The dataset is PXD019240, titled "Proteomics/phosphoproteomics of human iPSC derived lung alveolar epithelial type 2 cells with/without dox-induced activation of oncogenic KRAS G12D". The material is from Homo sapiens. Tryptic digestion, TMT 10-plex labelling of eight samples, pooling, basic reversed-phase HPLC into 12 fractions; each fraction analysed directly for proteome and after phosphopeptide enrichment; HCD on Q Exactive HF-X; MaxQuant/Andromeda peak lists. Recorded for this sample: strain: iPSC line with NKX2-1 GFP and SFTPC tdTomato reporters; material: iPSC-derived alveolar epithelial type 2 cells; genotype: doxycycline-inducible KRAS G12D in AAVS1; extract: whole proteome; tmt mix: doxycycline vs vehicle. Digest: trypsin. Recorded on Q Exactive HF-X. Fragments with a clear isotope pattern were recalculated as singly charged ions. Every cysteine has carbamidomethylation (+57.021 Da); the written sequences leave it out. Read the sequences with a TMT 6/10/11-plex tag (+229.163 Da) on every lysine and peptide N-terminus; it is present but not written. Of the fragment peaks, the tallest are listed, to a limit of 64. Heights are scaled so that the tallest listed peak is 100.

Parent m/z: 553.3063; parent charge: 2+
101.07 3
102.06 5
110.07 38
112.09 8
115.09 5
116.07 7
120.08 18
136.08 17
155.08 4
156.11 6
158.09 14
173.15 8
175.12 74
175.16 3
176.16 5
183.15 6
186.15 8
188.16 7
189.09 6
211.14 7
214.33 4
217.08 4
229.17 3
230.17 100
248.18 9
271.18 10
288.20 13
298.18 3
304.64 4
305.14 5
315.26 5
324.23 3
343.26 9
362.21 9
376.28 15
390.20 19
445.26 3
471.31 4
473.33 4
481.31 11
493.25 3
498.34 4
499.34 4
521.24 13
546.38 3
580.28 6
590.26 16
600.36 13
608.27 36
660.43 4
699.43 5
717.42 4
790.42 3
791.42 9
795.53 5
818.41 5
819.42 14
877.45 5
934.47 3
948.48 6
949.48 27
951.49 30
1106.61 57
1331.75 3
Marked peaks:
* 230.17 = whole tag
* 175.12 = y1
* 608.27 = b3
* 390.20 = b1
* 590.26 = b3-H2O
* 158.09 = y1-NH3
* 288.20 = y2
* 521.24 = b2
* 481.31 = y4-NH3
* 271.18 = y2-NH3
* 362.21 = a1
* 112.09 = imm(R-NH3)
* 580.28 = a3
* 818.41 = b5
* 498.34 = y4
* 493.25 = a2
* 790.42 = a5
* 324.23 = internal PLL
* 298.18 = internal SPL
Sequence: CMSPLLR
Match confidence: strong, 95%
Next best: -
Modifications: only the fixed ones
Molecular formula: C44[13C]4H85N12[15N]O12S2
Backbone bonds with an ion: 5 of 6
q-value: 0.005
Species: Homo sapiens
Neutral mass: 1104.598 Da
Residues whose order the peaks leave open: P4-L5